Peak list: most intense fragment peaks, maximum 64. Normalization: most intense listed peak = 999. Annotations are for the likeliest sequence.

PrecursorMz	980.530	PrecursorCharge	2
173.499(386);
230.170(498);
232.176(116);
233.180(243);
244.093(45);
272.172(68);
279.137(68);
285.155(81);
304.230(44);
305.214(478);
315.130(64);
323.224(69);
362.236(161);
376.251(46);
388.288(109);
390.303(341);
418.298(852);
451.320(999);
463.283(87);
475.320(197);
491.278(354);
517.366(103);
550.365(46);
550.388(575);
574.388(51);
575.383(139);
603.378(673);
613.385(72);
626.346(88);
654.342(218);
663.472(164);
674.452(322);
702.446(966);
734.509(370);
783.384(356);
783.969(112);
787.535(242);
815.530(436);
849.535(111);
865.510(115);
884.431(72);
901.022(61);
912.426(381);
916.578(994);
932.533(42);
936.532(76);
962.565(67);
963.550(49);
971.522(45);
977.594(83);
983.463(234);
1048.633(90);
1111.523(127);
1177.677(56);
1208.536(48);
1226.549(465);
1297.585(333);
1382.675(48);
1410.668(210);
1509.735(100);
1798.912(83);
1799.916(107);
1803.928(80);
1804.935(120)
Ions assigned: 451.320: y1; 550.388: y2; 663.472: y3; 734.509: y4; 849.535: y5; 977.594: y6; 1048.633: y7; 1177.677: y8; 362.236: b1; 491.278: b2; 654.342: b3; 783.384: b4; 912.426: b5; 983.463: b6; 1111.523: b7; 1226.549: b8; 1297.585: b9; 1410.668: b10; 1509.735: b11; 1208.536: b8-18; 463.283: a2; 626.346: a3; 884.431: a5; 1382.675: a10; 971.522: precursor-18^2; 315.130: int AQD; 305.214: intact tag
First choice: (tmtpro)-GEYEEAQDAIVK(tmtpro) (99%)
Modified residues: a TMTpro tag on the N-terminus and a TMTpro tag on K12
Formula: C74[13C]14H140N16[15N]4O29
Calculated mass: 1959.0446 Da
Intensity explained: 44%
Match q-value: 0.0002
Protein match: DNA mismatch repair protein Msh2 (Msh2, P54275)
Observed mass: 1959.045 Da

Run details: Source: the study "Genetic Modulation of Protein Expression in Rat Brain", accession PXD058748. The sample was sourced from Rattus norvegicus. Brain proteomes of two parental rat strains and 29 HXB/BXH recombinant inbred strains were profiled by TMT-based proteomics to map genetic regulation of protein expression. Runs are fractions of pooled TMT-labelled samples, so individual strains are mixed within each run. The sample: material: whole brain. Protease used: trypsin. The instrument in this experiment was Orbitrap Fusion; ions were fragmented by HCD.